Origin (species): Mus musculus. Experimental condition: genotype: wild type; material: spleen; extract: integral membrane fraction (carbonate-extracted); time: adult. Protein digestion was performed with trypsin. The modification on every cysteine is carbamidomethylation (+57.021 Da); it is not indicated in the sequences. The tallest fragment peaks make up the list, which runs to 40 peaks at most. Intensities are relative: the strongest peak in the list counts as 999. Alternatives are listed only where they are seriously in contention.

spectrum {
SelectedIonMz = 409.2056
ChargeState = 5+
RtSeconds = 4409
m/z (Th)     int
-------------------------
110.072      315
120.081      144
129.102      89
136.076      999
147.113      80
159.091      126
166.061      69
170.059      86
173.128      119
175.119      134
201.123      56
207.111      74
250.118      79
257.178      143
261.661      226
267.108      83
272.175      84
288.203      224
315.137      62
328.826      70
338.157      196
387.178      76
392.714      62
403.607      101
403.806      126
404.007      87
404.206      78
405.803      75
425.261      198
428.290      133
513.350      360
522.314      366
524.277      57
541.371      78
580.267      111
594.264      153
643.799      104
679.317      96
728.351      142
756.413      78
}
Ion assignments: 175.119 (y(1) +R) | 288.203 (y(2) +L) | 425.261 (y(3) +H) | 522.314 (y(4) +P) | 261.661 (y(4)²⁺) | 756.413 (y(6) +AY) | 166.061 (b(1) +(+27.99)-H) | 315.137 (b(7)³⁺) | 594.264 (b(9)²⁺ +PF) | 643.799 (b(10)²⁺ +V) | 679.317 (b(11)²⁺ +A) | 267.108 (a(2)) | 405.803 (precursor-NH3⁵⁺) | 110.072 (H immonium) | 120.081 (F immonium) | 136.076 (Y immonium)
Best match: (+27.99)-HEEHERPPFVAYPHLR
Confidence in the match: 45%